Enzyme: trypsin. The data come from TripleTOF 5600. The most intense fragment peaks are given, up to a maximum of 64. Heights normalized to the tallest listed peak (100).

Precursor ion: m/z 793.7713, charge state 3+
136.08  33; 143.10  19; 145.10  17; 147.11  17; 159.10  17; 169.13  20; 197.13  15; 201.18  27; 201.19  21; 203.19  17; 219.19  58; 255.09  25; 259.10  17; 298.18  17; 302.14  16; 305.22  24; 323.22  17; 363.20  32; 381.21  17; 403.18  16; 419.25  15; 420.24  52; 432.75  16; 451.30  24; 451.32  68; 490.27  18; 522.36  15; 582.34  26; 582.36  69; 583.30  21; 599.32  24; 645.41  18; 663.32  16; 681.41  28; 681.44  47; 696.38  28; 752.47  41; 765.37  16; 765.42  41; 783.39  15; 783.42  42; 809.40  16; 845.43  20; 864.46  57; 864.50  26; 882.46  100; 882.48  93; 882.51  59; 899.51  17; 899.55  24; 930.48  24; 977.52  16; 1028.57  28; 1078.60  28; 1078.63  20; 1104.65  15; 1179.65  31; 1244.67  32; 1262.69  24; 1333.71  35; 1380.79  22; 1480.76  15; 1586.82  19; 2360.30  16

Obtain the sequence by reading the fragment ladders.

A neutral mass of 2378.292 Da follows from the precursor at m/z 793.7713 with charge 3+.

y fragments, read from the C-terminus, starting with one water and one proton (19.018):
y1 451.32: +432.30 = K(+304.21)
y2 582.36: +131.04 = M
y3 681.44: +99.08 = V
y4 752.47: +71.03 = A
y6 1028.57: +276.10 = a gap consistent with E + F
MH+ - last y ion: 1350.73 = a stretch of undetermined residues

Beginning at a proton (1.007), read the b ions from the N-terminus:
b1 420.24: +419.23 = D with the terminal +304.21
b2 583.30: +163.06 = Y
b3 696.38: +113.08 = L/I
b4 783.42: +87.04 = S
b5 882.48: +99.06 = V
b7 1078.60: +196.12 = a gap consistent with P + V
b8 1179.65: +101.05 = T

The complement of y 1028.57 lies 172.09 from b 1179.65: a gap consistent with A + T

That gives (+304.21)-DYLSV[196.12]T[172.09][276.10]AVMK(+304.21); these steps do not settle the rest. I and L are not distinguished.

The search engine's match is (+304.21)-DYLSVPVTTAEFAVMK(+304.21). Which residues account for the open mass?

PV weighs 196.121, for the gap of 196.12.
TA weighs 172.085, for the gap of 172.09.
EF weighs 276.111, for the gap of 276.10.
Whole peptide: calculated 2378.302 Da, measured 2378.292.

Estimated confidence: very high
Annotated peaks:
451.32	y1 +K(+304.21)
582.36	y2 +M
681.44	y3 +V
752.47	y4 +A
1028.57	y6 +EF
420.24	b1 +(+304.21)-D
583.30	b2 +Y
696.38	b3 +L
783.42	b4 +S
882.48	b5 +V
1078.60	b7 +PV
1179.65	b8 +T
1480.76	b11 +TAE
882.51	y5-NH3
765.42	b4-H2O
864.46	b5-H2O
1262.69	b9-H2O
1333.71	b10-H2O
169.13	internal-VP-CO
197.13	internal-VP
302.14	internal-TAE
403.18	internal-TTAE
136.08	imm Y